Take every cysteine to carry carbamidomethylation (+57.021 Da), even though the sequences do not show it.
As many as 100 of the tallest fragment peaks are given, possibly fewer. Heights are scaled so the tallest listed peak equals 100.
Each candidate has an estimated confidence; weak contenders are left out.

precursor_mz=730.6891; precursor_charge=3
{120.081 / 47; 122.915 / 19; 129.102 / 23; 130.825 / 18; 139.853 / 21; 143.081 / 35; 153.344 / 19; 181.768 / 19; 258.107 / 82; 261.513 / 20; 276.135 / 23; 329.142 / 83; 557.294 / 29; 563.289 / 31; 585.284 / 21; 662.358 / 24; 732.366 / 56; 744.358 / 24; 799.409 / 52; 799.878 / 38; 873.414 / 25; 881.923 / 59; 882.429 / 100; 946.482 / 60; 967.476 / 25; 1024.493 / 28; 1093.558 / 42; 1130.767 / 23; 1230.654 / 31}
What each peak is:
ion	m/z
y5	563.289
y6 +V	662.358
y7 +H	799.409
y8 +F	946.482
y9 +F	1093.558
y12^2 +QEH	744.358
y14^2 +FQ	881.923
y17^2 +DAV	1024.493
b1 +[Carbamyl]-V	143.081
b2 +D	258.107
b3 +A	329.142
y13-17^2	799.878
y14-17^2	873.414
int. FQ	276.135
Imm-F	120.081
y14^2 iso1	882.429
Best hit: [Carbamyl]-VDAVFQQEHFFHVFSGPR
ID confidence: 85%
Theoretical neutral mass: 2189.0443 Da
Matched intensity: 70%
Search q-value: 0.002
Source protein: Neutrophil collagenase (MMP8, P22894)
Location: 424-441
Residues the ladder does not order: F5-Q6, Q7-H9, F14-R18

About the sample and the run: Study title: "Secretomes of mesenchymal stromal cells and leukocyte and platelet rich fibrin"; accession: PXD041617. Material from Homo sapiens was analysed. Sample details: material: L-PRF conditioned medium; extract: conditioned medium, 3 kDa ultrafiltration. Digestion of the proteins employed trypsin. Instrument: LTQ Orbitrap Elite; fragmentation: HCD.